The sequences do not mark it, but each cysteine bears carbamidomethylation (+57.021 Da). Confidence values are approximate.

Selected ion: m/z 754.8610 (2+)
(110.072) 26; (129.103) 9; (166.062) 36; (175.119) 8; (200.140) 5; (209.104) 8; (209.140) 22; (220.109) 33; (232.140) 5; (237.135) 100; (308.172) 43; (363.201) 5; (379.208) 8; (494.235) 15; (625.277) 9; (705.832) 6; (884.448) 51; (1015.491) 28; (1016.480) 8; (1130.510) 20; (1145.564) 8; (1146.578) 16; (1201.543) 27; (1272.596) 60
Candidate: VHAADMPSPEEIGR (firm, 99%)
Chemical formula: C63H101N19O22S; Calculated monoisotopic mass: 1507.7089 Da; Share of listed intensity explained: 77%; Source protein: Peptidase U62, modulator of DNA gyrase (Pden_2687, A1B5I0); Position in protein: 203-216
Peak assignments:
(110.072) 26 (Imm-H); (129.103) 9 (unknown); (166.062) 36 (unknown); (175.119) 8 (y1); (200.140) 5 (unknown); (209.104) 8 (internal HA); (209.140) 22 (a2); (220.109) 33 (unknown); (232.140) 5 (y2); (237.135) 100 (b2); (308.172) 43 (b3); (363.201) 5 (unknown); (379.208) 8 (b4); (494.235) 15 (b5); (625.277) 9 (b6); (705.832) 6 (unknown); (884.448) 51 (y8); (1015.491) 28 (y9); (1016.480) 8 (unknown); (1130.510) 20 (y10); (1145.564) 8 (unknown); (1146.578) 16 (unknown); (1201.543) 27 (y11); (1272.596) 60 (y12)

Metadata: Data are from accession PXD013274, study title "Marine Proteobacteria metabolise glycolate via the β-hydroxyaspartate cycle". Taxon: Paracoccus denitrificans PD1222. The sample: strain: PD1222; material: cells; time: mid-exponential phase; extract: SDS lysate, tryptic peptides (SP3). The proteins underwent trypsin digestion. For these measurements the instrument was Q Exactive.